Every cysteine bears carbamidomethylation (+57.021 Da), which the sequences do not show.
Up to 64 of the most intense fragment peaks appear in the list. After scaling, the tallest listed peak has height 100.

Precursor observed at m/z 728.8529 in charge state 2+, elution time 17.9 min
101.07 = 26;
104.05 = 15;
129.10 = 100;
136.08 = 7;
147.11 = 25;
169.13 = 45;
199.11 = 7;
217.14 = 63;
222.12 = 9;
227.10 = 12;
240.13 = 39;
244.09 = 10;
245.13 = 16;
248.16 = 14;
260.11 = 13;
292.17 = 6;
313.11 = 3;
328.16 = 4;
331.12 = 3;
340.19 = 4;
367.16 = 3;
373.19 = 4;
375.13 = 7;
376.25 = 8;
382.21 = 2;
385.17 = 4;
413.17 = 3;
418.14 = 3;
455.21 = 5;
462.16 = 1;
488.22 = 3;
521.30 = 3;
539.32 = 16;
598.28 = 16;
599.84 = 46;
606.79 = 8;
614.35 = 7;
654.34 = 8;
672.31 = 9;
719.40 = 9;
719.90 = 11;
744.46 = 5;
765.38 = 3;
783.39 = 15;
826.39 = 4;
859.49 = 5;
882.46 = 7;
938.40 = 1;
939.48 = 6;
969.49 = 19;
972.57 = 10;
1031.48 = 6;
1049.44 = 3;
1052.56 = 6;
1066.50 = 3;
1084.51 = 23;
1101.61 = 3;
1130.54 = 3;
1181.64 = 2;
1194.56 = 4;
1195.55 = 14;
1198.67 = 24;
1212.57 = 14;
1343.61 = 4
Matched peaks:
y1 +K: 147.11
y2 +T: 248.16
y3 +K: 376.25
y4 +Y: 539.32
y5 +D: 654.34
y6 +E: 783.39
y7 +V: 882.46
y8 +S: 969.49
y9 +D: 1084.51
y10 +Q: 1212.57
y10^2: 606.79
y11 +M: 1343.61
y11^2: 672.31
b2 +IM: 245.13
b3 +Q: 373.19
b4 +D: 488.22
y1-H2O: 129.10
y4-H2O: 521.30
y6-H2O: 765.38
y9-H2O: 1066.50
y10-H2O: 1194.56
y10-NH3: 1195.55
y10-NH3^2: 598.28
a2: 217.14
QD internal: 244.09
MQ internal: 260.11
YK internal: 292.17
QDS-H2O internal: 313.11
QDS internal: 331.12
MQD internal: 375.13
MQDS internal: 462.16
Q immonium: 101.07
M immonium: 104.05
Y immonium: 136.08
Top hit: IMQDSVEDYKTK [99%]
Mods: none | Molecular formula: C62H101N15O23S | Theoretical neutral mass: 1455.6915 Da | Mass error: -0.2 ppm | Taxon: Capra hircus | Neutral mass: 1455.691 Da | Residues the ladder does not order: none

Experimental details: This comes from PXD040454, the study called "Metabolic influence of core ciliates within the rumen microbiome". This sample is of Capra hircus origin. The sample: material: rumen fluid. The protease here was trypsin. What were the spectra measured on? Q Exactive HF.